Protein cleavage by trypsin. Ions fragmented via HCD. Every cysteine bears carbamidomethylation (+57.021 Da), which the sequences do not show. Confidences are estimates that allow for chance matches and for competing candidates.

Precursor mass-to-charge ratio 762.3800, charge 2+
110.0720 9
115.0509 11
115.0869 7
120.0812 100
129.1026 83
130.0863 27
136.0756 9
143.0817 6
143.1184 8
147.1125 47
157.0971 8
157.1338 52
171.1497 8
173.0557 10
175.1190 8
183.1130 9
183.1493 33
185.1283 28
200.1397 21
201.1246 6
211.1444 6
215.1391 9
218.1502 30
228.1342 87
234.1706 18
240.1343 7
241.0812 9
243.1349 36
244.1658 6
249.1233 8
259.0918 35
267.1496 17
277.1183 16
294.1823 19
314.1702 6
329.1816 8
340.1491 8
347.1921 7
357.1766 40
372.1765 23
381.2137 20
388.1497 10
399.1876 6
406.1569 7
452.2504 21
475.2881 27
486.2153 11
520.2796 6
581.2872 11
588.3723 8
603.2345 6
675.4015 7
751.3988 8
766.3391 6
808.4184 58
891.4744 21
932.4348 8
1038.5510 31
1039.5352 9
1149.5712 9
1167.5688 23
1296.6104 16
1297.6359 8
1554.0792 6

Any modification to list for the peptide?
Yes, as follows: carbamylation on the N-terminus.

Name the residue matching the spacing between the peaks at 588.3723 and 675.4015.
Gap of 87.0292 observed, consistent with residue mass 87.0320 for serine (S).

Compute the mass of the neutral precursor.
First m/z − 1.00728, then × 2: 1522.745 Da.

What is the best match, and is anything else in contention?
  [Carbamyl]-AIEEFESSLKEAK [99%]

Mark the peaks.
y_1 at 147.11; y_2 at 218.15; y_3 at 347.19; y_4 at 475.29; y_5 at 588.37; y_6 at 675.40; y_8 at 891.47; y_9 at 1038.55; b_1 at 115.05; b_2 at 228.13; b_3 at 357.18; b_4 at 486.22; y_1-H2O at 129.10; y_1-NH3 at 130.09; y_2-NH3 at 201.12; y_10-H2O at 1149.57; a_2 at 200.14; a_3 at 329.18; internal IE-CO at 215.14; internal EE-H2O at 241.08; internal IE at 243.13; internal EF-CO at 249.12; internal EE at 259.09; internal EF at 277.12; internal IEE at 372.18; immonium F at 120.08